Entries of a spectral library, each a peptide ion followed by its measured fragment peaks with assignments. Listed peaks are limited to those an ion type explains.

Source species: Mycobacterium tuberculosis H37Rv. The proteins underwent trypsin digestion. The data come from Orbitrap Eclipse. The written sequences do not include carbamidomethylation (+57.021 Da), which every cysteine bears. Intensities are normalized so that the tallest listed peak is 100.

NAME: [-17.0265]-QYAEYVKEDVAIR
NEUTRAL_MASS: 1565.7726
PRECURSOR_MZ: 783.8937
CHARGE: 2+
mass/charge & height & label \\
136.076 & 59 & Y immonium \\
175.119 & 95 & y1 \\
201.087 & 76 & int. AE \\
247.109 & 25 & a2 \\
271.176 & 25 & y2-NH3 \\
275.102 & 21 & b2 \\
284.197 & 26 & int. VAI \\
318.147 & 26 & a3 \\
346.140 & 40 & b3 \\
359.244 & 16 & y3 \\
458.312 & 75 & y4 \\
475.183 & 48 & b4 \\
573.342 & 32 & y5 \\
702.378 & 63 & y6 \\
830.473 & 100 & y7 \\
929.542 & 77 & y8 \\
1092.598 & 44 & y9 \\
$$$$
Match probability: 99%

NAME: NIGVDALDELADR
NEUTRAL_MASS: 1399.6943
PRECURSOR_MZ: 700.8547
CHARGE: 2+
mass/charge & height & label \\
175.119 & 24 & y1 \\
200.140 & 83 & a2 \\
211.108 & 6 & b2-NH3 \\
228.135 & 41 & b2 \\
285.157 & 19 & b3 \\
361.184 & 6 & y3 \\
474.269 & 10 & y4 \\
603.311 & 25 & y5 \\
718.339 & 22 & y6 \\
831.422 & 20 & y7 \\
902.459 & 32 & y8 \\
1017.485 & 57 & y9 \\
1116.552 & 12 & y10 \\
1173.574 & 100 & y11 \\
$$$$
Match probability: 99%

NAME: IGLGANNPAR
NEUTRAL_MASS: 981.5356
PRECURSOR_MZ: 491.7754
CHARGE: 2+
mass/charge & height & label \\
171.112 & 15 & b2 \\
343.210 & 15 & y3 \\
571.295 & 23 & y5 \\
642.326 & 24 & y6 \\
682.318 & 100 & y7-NH3 \\
699.356 & 99 & y7 \\
812.441 & 20 & y8 \\
869.460 & 75 & y9 \\
$$$$
Match probability: 99%

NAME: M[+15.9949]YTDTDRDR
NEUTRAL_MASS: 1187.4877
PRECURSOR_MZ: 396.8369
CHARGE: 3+
mass/charge & height & label \\
136.076 & 30 & Y immonium \\
175.119 & 100 & y1 \\
223.627 & 55 & y3++ \\
331.664 & 45 & y5++ \\
389.182 & 38 & y6++ \\
$$$$
Match probability: 95%